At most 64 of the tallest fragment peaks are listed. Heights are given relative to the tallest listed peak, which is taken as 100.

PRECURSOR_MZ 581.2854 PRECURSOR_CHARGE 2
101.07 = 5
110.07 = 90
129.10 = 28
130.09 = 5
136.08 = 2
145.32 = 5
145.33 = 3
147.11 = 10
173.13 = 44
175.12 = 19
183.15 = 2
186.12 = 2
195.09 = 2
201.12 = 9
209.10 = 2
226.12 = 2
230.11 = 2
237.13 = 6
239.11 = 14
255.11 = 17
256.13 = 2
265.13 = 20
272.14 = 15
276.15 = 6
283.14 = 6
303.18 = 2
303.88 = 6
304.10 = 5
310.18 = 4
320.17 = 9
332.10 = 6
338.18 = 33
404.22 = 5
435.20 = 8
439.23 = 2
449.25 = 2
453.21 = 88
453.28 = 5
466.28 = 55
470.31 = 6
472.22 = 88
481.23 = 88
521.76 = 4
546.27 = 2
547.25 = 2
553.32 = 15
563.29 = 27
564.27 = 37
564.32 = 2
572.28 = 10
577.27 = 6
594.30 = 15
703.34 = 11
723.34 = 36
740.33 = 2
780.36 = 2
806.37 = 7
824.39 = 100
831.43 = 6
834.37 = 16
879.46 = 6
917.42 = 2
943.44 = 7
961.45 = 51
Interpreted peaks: 101.07 (imm Q); 110.07 (imm H); 173.13 (a2); 175.12 (y1); 201.12 (b2); 230.11 (TQ internal); 237.13 (VH internal); 239.11 (HT internal); 303.18 (y2); 320.17 (b3-18); 338.18 (b3); 404.22 (y3); 439.23 (b4); 472.22 (y7-18^2); 481.23 (y7^2); 521.76 (y8-18^2); 572.28 (p-18^2); 577.27 (y4-17); 594.30 (y4); 723.34 (y5); 740.33 (b6-18); 806.37 (y6-18); 824.39 (y6); 943.44 (y7-18); 961.45 (y7)
Sequence: TVHTEW[Trp->Kynurenin]TQR, 90%
Calculated mass: 1160.5574 Da; Bonds covered: 7 of 8; Source protein: Acylamino-acid-releasing enzyme (APEH, P13798); Taxon: Homo sapiens; Neutral mass: 1160.556 Da; Order not fixed by the main ion series: T1-V2

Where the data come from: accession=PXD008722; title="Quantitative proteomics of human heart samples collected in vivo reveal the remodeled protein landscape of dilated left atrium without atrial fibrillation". Derived from Homo sapiens. Protease: trypsin. Instrument: Q Exactive (fragmentation by HCD).